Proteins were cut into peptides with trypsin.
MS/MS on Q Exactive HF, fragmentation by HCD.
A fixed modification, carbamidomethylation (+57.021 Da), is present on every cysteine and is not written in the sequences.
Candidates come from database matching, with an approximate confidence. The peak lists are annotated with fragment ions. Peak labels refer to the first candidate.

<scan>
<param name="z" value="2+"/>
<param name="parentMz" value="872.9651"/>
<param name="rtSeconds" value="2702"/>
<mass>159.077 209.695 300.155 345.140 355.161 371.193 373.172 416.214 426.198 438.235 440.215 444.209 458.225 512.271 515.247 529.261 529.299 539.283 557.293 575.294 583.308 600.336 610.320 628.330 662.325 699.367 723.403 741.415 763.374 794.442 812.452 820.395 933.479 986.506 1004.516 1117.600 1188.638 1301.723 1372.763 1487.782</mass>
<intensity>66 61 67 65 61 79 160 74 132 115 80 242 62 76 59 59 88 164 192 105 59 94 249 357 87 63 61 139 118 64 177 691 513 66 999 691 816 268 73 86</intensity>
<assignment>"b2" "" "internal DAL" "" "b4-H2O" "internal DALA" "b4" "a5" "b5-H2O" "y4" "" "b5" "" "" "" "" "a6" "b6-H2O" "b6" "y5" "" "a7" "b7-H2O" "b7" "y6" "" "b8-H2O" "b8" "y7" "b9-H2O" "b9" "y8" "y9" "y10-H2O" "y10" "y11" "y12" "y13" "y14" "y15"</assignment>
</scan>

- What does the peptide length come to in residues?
  Residue count: 18.

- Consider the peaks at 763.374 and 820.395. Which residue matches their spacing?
  The residue matching the gap of 57.021 is glycine (G), residue mass 57.021.

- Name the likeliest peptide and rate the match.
    TGVDALAIAIGTSHGAYK 99%